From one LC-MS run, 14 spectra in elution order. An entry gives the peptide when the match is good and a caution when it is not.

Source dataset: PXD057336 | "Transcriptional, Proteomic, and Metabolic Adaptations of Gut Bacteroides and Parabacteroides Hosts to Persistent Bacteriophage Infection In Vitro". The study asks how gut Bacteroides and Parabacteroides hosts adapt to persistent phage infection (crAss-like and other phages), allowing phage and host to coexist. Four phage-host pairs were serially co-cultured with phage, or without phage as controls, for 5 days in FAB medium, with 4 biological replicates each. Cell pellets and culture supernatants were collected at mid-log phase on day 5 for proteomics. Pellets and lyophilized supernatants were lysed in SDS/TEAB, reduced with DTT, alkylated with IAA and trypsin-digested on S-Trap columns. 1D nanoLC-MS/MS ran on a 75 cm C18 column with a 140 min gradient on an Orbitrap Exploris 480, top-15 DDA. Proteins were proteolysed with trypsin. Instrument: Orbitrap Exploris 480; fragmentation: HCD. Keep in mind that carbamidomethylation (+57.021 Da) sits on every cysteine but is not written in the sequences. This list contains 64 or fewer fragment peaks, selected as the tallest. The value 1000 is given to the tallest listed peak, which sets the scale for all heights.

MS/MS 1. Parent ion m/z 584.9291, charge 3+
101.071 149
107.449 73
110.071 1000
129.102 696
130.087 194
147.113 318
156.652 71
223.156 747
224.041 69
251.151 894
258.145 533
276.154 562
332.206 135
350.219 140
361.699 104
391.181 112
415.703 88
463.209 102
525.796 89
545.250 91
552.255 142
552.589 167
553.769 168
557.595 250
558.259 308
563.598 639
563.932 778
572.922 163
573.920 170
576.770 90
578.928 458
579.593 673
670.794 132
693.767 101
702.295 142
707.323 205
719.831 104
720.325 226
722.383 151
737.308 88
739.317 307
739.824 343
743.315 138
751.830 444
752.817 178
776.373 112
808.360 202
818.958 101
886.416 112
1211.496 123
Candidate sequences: no confident match

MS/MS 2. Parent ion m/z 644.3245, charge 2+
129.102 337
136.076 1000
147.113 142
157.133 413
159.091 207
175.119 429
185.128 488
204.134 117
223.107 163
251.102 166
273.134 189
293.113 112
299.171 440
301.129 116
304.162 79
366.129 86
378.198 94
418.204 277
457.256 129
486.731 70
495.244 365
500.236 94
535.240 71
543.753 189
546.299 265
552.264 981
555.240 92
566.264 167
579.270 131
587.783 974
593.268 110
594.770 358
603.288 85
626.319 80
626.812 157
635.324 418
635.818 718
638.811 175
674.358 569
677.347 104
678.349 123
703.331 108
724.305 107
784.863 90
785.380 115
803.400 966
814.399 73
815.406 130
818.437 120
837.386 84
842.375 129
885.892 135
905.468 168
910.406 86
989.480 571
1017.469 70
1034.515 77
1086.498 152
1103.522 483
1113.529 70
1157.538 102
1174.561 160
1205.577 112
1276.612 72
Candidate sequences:
* IANWEQKNER	0.99
Bond coverage: 9 of 9; Specificity: one end was not made by the enzyme
Annotated peaks:
157.133: a2
159.091: immonium W
175.119: y1
185.128: b2
273.134: internal NW-CO
299.171: b3
301.129: internal NW
304.162: y2
418.204: y3
486.731: y7-NH3²⁺
495.244: y7²⁺
543.753: y8-NH3²⁺
546.299: y4
552.264: y8²⁺
579.270: y9-NH3²⁺
587.783: y9²⁺
635.324: parent-H2O²⁺
635.818: parent-NH3²⁺
674.358: y5
803.400: y6
989.480: y7
1086.498: y8-NH3
1103.522: y8
1113.529: b9
1157.538: y9-NH3
1174.561: y9

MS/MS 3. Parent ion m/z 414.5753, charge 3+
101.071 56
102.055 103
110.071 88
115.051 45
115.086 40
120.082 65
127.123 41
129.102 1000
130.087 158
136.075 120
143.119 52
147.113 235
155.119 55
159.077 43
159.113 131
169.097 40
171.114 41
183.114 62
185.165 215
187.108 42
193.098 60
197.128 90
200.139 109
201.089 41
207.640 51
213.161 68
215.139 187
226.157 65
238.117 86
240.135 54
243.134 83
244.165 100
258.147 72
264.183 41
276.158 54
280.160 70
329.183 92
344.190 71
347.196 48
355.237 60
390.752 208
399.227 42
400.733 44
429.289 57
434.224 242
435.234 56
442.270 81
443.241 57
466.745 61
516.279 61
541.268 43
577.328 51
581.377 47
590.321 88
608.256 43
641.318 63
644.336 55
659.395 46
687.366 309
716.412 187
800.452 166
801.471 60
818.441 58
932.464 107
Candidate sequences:
* AKEIIAT[-18.0106]VSAEK	0.85
Bond coverage: 8 of 11
Annotated peaks:
102.055: immonium E
129.102: y1-H2O
130.087: y1-NH3
147.113: y1
183.114: b2-NH3
200.139: b2
258.147: y2-H2O
276.158: y2
329.183: b3
344.190: y7²⁺
347.196: y3
400.733: y8²⁺
434.224: y4
442.270: b4
577.328: y11-NH3²⁺
687.366: y7
800.452: y8

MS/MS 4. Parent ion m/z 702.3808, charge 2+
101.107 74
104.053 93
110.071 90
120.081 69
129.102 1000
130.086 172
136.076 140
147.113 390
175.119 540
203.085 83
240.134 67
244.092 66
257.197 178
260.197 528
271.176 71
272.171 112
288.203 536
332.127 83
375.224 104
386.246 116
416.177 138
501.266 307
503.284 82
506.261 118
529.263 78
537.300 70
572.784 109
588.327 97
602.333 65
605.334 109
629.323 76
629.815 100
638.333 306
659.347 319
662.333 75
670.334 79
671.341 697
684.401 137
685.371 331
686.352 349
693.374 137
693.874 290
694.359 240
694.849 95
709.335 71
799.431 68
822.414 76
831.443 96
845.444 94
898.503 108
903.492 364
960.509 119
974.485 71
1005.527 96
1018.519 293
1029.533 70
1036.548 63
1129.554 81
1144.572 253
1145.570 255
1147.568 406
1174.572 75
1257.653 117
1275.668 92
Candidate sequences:
* KKEN[+0.9840]GAAVVMDLK	0.99
Bond coverage: 10 of 12; Protein: Uncharacterized protein (DW712_03655, A0A3E4KXC0); Protein positions: 70-82
Annotated peaks:
101.107: a1
104.053: immonium M
129.102: y1-H2O
130.086: y1-NH3
147.113: y1
244.092: internal N[+0.9840]GA
257.197: b2
260.197: y2
375.224: y3
386.246: b3
501.266: b4
506.261: y4
572.784: b11²⁺
605.334: y5
629.323: b6
629.815: y12-NH3²⁺
638.333: y12²⁺
693.374: parent-H2O²⁺
693.874: parent-NH3²⁺
799.431: b8
898.503: b9
903.492: y9
1018.519: y10
1029.533: b10
1129.554: y11-H2O
1144.572: b11
1145.570: b11 M+1
1147.568: y11
1257.653: b12
1275.668: y12

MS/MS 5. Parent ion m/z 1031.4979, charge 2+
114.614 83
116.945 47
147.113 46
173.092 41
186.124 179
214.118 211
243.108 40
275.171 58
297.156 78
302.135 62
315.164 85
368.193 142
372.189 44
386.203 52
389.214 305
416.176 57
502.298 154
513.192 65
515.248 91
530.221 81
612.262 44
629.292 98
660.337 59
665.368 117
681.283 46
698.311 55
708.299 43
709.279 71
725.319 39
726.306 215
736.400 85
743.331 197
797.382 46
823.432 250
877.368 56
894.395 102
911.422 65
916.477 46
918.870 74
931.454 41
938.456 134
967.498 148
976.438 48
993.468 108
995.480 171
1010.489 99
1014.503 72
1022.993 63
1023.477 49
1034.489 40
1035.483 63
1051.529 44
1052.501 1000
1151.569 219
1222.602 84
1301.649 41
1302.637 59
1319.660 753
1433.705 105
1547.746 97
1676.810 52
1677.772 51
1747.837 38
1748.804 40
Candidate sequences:
* NVTAENNPAVGGN[+0.9840]SAYINQK	0.99
Bond coverage: 18 of 19
Annotated peaks:
147.113: y1
173.092: internal TA
186.124: a2
214.118: b2
243.108: internal NQ
275.171: y2
297.156: b3-H2O
302.135: internal TAE
315.164: b3
368.193: b4-H2O
372.189: y3-NH3
386.203: b4
389.214: y3
416.176: internal TAEN
502.298: y4
515.248: b5
612.262: b6-NH3
629.292: b6
660.337: y13²⁺
665.368: y5
725.319: b7-H2O
726.306: b7-NH3
736.400: y6
743.331: b7
823.432: y7
894.395: b9-NH3
911.422: b9
938.456: y8
993.468: b10-NH3
995.480: y9
1010.489: b10
1022.993: parent-NH3²⁺
1034.489: y10-H2O
1035.483: y10-NH3
1052.501: y10
1151.569: y11
1222.602: y12
1301.649: y13-H2O
1302.637: y13-NH3
1319.660: y13
1433.705: y14
1547.746: y15
1747.837: y17

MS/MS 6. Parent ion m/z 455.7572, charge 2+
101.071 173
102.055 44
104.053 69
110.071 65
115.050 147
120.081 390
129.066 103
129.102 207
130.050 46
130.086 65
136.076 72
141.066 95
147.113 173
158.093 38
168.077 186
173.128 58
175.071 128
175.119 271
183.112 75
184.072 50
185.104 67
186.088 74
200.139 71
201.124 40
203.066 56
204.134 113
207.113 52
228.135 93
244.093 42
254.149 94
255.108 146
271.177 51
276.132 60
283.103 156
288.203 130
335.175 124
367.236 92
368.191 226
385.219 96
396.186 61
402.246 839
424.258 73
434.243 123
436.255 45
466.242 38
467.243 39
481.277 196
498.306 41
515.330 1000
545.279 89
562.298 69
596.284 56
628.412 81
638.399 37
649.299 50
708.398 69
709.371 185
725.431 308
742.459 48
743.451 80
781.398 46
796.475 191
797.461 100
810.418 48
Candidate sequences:
* GGAN[-17.0265]IINLR	0.75
Annotated peaks:
101.071: internal GA-CO
115.050: b2
129.066: internal GA
158.093: a3
168.077: b3-H2O
175.119: y1
186.088: b3
200.139: internal IN-CO
228.135: internal IN
255.108: a4
271.177: y2-NH3
283.103: b4
288.203: y2
368.191: a5
385.219: y3-NH3
396.186: b5
402.246: y3
498.306: y4-NH3
515.330: y4
628.412: y5
708.398: y6-NH3
725.431: y6
796.475: y7

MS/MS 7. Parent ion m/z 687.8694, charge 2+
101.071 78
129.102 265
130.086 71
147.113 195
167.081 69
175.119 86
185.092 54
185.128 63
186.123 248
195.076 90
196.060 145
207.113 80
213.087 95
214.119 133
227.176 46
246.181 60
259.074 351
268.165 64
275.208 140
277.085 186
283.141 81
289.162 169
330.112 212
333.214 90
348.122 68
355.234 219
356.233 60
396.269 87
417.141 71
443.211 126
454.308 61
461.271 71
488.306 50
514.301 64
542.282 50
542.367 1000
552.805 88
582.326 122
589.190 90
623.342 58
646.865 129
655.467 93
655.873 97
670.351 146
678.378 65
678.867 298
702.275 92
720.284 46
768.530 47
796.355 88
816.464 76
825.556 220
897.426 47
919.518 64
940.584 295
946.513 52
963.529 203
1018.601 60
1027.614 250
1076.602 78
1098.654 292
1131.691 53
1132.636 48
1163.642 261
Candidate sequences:
* EM[+15.9949]ASN[+0.9840]GLIPGIKK	0.99
Bond coverage: 10 of 12; Protein: Small ribosomal subunit protein uS14 (rpsN, A0A6N2REK5); Protein positions: 84-96
Annotated peaks:
129.102: y1-H2O
130.086: y1-NH3
147.113: y1
213.087: b2-CH4SO
227.176: internal LI
259.074: b2-H2O
268.165: internal IPG
275.208: y2
277.085: b2
330.112: b3-H2O
348.122: b3
417.141: b4-H2O
542.367: y5
589.190: b6-H2O
623.342: y12²⁺
655.873: parent-CH4SO²⁺
678.867: parent-H2O²⁺
702.275: b7-H2O
720.284: b7
768.530: y7
825.556: y8
940.584: y9
1027.614: y10
1098.654: y11

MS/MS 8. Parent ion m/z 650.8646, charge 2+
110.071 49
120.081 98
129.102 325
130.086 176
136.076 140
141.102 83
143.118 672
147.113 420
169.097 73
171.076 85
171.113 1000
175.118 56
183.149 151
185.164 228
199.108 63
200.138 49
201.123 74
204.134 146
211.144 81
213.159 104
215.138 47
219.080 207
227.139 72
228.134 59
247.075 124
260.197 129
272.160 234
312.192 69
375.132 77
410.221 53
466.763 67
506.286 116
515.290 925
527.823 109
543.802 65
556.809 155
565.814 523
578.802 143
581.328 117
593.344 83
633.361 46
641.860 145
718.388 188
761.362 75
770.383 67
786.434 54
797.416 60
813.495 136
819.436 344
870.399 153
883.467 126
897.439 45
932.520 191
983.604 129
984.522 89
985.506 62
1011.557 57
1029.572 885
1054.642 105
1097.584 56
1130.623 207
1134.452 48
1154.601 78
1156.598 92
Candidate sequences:
* AVTPLTHSSFLK	0.99
Bond coverage: 8 of 11; Specificity: one end was not made by the enzyme
Annotated peaks:
110.071: immonium H
120.081: immonium F
129.102: y1-H2O
130.086: y1-NH3
143.118: a2
147.113: y1
171.113: b2
183.149: internal PL-CO
199.108: internal TP
201.123: internal VT
211.144: internal PL
215.138: internal LT
260.197: y2
272.160: b3
312.192: internal TPL
410.221: y7²⁺
466.763: y8²⁺
506.286: y9-H2O²⁺
515.290: y9²⁺
556.809: y10-H2O²⁺
565.814: y10²⁺
581.328: y5
641.860: parent-H2O²⁺
718.388: y6
819.436: y7
932.520: y8
1011.557: y9-H2O
1029.572: y9
1130.623: y10

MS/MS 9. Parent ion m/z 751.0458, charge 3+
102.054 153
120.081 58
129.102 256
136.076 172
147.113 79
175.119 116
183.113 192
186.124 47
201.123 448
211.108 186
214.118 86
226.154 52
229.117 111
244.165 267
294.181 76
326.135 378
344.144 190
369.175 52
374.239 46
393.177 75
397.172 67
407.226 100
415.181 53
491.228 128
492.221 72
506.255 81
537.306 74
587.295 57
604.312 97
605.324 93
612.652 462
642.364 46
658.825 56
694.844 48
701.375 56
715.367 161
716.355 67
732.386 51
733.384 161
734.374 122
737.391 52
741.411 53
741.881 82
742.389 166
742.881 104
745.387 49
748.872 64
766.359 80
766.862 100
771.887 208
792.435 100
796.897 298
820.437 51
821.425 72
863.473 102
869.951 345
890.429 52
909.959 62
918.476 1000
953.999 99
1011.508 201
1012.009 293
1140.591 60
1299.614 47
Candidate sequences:
* EVDAPPVPQERPDYHLYPK as its M+1 isotope	0.99
Bond coverage: 10 of 18
Annotated peaks:
102.054: a1
129.102: y1-H2O
136.076: immonium Y
147.113: y1
201.123: a2
211.108: b2-H2O
226.154: y2-H2O
229.117: b2
244.165: y2
294.181: internal PPV
326.135: b3-H2O
344.144: b3
397.172: b4-H2O
407.226: y3
415.181: b4
771.887: y12²⁺
820.437: y6
821.425: y13²⁺
869.951: y14²⁺
909.959: y15-NH3²⁺
918.476: y15²⁺
953.999: y16²⁺
1011.508: y17²⁺
1012.009: y17²⁺ M+1

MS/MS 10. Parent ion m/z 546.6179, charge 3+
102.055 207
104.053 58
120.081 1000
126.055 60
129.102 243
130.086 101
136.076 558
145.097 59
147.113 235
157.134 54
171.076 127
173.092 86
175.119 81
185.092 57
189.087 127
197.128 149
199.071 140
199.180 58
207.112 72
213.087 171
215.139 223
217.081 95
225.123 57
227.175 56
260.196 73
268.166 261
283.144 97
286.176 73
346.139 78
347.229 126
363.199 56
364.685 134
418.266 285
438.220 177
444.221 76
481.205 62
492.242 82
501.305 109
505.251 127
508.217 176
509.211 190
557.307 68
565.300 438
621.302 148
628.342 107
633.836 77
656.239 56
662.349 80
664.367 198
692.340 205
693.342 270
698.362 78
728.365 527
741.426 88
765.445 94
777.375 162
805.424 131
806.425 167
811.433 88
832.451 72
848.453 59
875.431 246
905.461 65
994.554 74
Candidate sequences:
* ELETFIKN[+0.9840]GIESTR	0.99
Bond coverage: 8 of 13
Annotated peaks:
102.055: a1
120.081: immonium F
175.119: y1
215.139: a2
225.123: b2-H2O
363.199: y3
492.242: y4
565.300: b10-NH3²⁺
633.836: y11²⁺
662.349: y6
698.362: y12²⁺
777.375: y7
905.461: y8

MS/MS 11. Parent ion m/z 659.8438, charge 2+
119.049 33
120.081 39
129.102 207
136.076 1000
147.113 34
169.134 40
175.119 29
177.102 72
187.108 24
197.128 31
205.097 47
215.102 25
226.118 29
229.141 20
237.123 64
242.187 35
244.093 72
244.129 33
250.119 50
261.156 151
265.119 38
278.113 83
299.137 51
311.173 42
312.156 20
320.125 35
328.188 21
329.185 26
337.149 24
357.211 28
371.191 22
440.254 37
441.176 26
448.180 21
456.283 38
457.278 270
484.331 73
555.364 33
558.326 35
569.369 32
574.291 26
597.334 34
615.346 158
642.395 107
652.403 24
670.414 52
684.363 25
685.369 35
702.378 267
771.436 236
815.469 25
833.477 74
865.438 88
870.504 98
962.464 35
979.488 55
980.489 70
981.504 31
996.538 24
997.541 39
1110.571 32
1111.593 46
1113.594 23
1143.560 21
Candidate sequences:
* GFDQVESAPLVR as its M+1 isotope	0.99
Bond coverage: 8 of 11; Protein: Lipoyl synthase (lipA, A0A6N2WAU6); Protein positions: 261-272
Annotated peaks:
120.081: immonium F
175.119: y1
177.102: a2
205.097: b2
320.125: b3
448.180: b4
484.331: y4
555.364: y5
642.395: y6
771.436: y7
870.504: y8
1113.594: y10
1143.560: b11

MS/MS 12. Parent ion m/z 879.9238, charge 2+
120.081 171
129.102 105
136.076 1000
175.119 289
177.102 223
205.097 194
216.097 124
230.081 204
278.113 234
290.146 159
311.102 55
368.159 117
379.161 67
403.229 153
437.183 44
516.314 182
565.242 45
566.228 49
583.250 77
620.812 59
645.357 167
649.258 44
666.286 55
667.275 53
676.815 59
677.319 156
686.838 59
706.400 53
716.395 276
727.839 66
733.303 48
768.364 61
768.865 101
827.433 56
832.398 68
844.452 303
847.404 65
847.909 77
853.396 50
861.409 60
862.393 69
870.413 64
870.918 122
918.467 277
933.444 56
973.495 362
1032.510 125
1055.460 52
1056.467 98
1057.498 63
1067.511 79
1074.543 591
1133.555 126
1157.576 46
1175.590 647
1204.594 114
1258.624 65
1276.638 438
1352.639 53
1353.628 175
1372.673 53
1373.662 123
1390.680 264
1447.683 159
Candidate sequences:
* GFYNTTTEQAELLDR as its M+1 isotope	0.99
Bond coverage: 13 of 14
Annotated peaks:
120.081: immonium F
136.076: immonium Y
175.119: y1
177.102: a2
205.097: b2
216.097: internal NT
278.113: internal YN
290.146: y2
368.159: b3
379.161: internal YNT
403.229: y3
516.314: y4
565.242: b5-H2O
566.228: b5-NH3
583.250: b5
645.357: y5
666.286: b6-H2O
667.275: b6-NH3
686.838: y12-H2O²⁺
716.395: y6
768.364: y13-H2O²⁺
768.865: y13-NH3²⁺
827.433: y7-NH3
844.452: y7
870.413: parent-H2O²⁺
870.918: parent-H2O²⁺ M+1
973.495: y8
1074.543: y9
1157.576: y10-H2O
1175.590: y10
1258.624: y11-H2O
1276.638: y11
1372.673: y12-H2O
1373.662: y12-NH3
1390.680: y12

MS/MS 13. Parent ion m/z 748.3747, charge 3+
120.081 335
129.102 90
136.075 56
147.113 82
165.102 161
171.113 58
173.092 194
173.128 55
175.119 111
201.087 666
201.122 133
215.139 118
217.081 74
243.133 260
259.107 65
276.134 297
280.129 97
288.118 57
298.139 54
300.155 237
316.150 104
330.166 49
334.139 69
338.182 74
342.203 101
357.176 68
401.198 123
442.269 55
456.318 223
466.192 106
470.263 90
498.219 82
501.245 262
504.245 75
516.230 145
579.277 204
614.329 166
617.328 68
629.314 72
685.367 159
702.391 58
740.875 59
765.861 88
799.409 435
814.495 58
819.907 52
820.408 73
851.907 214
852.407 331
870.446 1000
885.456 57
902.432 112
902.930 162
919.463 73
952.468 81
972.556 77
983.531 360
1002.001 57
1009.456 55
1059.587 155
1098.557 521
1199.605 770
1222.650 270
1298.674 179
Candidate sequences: not identified

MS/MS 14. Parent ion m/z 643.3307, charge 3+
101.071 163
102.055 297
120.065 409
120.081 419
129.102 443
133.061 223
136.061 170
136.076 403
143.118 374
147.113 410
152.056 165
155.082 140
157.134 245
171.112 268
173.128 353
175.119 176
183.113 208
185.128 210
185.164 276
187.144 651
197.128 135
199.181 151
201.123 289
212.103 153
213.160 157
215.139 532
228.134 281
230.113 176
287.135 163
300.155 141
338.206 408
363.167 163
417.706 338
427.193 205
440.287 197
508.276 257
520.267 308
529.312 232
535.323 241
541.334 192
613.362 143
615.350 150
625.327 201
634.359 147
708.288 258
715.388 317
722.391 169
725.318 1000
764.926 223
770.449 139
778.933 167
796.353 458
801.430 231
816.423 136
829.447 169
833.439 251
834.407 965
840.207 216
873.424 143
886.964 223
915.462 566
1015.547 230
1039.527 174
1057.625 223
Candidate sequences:
* TLINVYEVTVAPNSGT[-18.0106]PGN	0.30
* TLINVYEVTVAPNS[-18.0106]GTPGN	0.10
Annotated peaks (best match):
102.055: immonium E
133.061: y1
136.076: immonium Y
187.144: a2
197.128: b2-H2O
215.139: b2
287.135: y3
427.193: y5
440.287: internal LINV
541.334: b5
708.288: y8-NH3
725.318: y8
796.353: y9
833.439: b7
1015.547: b9-H2O